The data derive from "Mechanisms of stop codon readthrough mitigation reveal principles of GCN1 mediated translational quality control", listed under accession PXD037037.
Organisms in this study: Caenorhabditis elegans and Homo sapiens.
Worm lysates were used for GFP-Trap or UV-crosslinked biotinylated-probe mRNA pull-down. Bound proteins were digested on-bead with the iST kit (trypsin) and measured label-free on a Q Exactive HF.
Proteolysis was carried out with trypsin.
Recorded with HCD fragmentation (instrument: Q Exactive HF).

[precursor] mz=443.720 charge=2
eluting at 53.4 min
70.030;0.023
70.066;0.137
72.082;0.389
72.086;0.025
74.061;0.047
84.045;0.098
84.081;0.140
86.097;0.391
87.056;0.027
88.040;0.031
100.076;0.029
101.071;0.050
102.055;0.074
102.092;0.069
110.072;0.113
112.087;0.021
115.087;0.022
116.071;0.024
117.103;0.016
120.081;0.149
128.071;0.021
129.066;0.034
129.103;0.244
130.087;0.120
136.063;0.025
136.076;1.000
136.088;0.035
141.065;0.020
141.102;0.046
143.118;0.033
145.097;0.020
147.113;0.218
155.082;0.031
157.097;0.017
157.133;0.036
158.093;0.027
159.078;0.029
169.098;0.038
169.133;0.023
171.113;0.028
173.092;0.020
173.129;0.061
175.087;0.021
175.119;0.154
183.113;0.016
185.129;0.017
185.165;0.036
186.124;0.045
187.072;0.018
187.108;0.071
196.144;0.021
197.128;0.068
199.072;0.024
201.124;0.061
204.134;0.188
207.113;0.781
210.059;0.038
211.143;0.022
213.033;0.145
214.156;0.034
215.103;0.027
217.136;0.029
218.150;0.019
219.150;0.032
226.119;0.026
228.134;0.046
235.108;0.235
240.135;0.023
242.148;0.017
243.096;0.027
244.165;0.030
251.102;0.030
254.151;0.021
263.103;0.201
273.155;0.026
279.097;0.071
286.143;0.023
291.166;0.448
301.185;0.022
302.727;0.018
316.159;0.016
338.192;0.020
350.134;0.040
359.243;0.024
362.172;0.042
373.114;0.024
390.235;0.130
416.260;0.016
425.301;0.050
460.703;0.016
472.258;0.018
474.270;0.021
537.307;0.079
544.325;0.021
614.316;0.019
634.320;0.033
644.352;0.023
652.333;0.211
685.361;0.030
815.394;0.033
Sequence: AYDFVSGK
Confidence: secure, 99%
Formula: C41H59N9O13; Calculated mass: 885.4232 Da; Bond coverage: 7 of 7; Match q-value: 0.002; Protein match: Probable glycerol-3-phosphate dehydrogenase, mitochondrial (gpdh-3, P90795); Position in protein: 184-191; Organism: Caenorhabditis elegans; Order taken from the database: none
Peaks accounted for: y1 +K = 147.113 | y2 +G = 204.134 | y3 +S = 291.166 | y4 +V = 390.235 | y5 +F = 537.307 | y6 +D = 652.333 | y7 +Y = 815.394 | b2 +AY = 235.108 | b3 +D = 350.134 | y1-H2O = 129.103 | y1-NH3 = 130.087 | y2-H2O = 186.124 | y2-NH3 = 187.108 | y3-H2O = 273.155 | y6-H2O = 634.320 | a2 = 207.113 | int YD-CO = 251.102 | int DF = 263.103 | int YD = 279.097 | int DFV = 362.172 | imm V = 72.082 | imm K-NH3 = 84.081 | imm D = 88.040 | imm F = 120.081 | imm Y = 136.076